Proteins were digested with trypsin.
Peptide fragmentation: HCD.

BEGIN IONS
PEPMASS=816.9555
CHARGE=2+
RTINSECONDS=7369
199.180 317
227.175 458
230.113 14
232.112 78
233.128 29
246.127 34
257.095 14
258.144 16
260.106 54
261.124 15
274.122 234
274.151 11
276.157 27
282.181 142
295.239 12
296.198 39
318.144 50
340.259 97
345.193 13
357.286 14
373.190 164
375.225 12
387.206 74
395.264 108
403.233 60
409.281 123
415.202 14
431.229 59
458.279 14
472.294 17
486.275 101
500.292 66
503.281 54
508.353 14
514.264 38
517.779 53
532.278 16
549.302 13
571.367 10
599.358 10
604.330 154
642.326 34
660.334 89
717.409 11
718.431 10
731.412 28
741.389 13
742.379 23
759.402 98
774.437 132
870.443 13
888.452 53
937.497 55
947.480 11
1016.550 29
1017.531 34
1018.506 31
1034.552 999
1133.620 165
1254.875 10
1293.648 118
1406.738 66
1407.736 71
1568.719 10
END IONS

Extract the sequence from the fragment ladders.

The neutral mass calculated from the precursor m/z 816.9555 and charge 2+ is 1631.896 Da.

y ions read from the C-terminal end; the starting point is water plus a proton (19.018):
y2 276.157: +257.139 = tentatively E + K, or R + T, order unknown
y3 375.225: +99.068 = V
y4 503.281: +128.056 = Q
y5 604.330: +101.049 = T
y6 717.409: +113.079 = L/I
y7 774.437: +57.028 = G
y8 937.497: +163.060 = Y
y9 1034.552: +97.055 = P
y10 1133.620: +99.068 = V
y11 1293.648: +160.028 = C(+57.02)
y12 1406.738: +113.090 = L/I
From the final y ion to the whole peptide (MH+): 226.17 = a gap consistent with L/I + L/I

b fragments, read from the N-terminus, starting with one proton (1.007):
b2 227.175: +226.168 = a gap consistent with L/I + L/I
b3 340.259: +113.084 = L/I
b4 500.292: +160.033 = C(+57.02)
b5 599.358: +99.066 = V

What the steps support is {226.168}LC(cam)VPYGLTQV{257.139}; they leave the rest open. L stands for leucine or isoleucine, which have the same mass.

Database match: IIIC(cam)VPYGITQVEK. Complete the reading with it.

226.168 Da is II, whose residues add up to 226.168.
257.139 Da is EK, whose residues add up to 257.138.
The whole peptide comes to 1631.896 Da, against 1631.896 measured.

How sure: very high, 99%
Assigned peaks:
1034.552	y9
227.175	b2
199.180	a2
274.122	internal IC(cam)
1133.620	y10
373.190	internal IC(cam)V
604.330	y5
774.437	y7
1293.648	y11
486.275	internal IIC(cam)V
340.259	b3
660.334	internal PYGITQ
232.112	internal C(cam)V-CO
387.206	internal IIC(cam)
1407.736	y12 13C
500.292	b4
1406.738	y12
431.229	internal PYGI
937.497	y8
260.106	internal C(cam)V
503.281	y4
517.779	y9++
318.144	internal PYG
246.127	internal IC(cam)-CO
1017.531	y9-NH3
1016.550	y9-H2O
233.128	internal PY-CO
276.157	y2
472.294	a4
532.278	internal PYGIT
258.144	y2-H2O
261.124	internal PY
230.113	internal TQ
375.225	y3
717.409	y6
599.358	b5
571.367	a5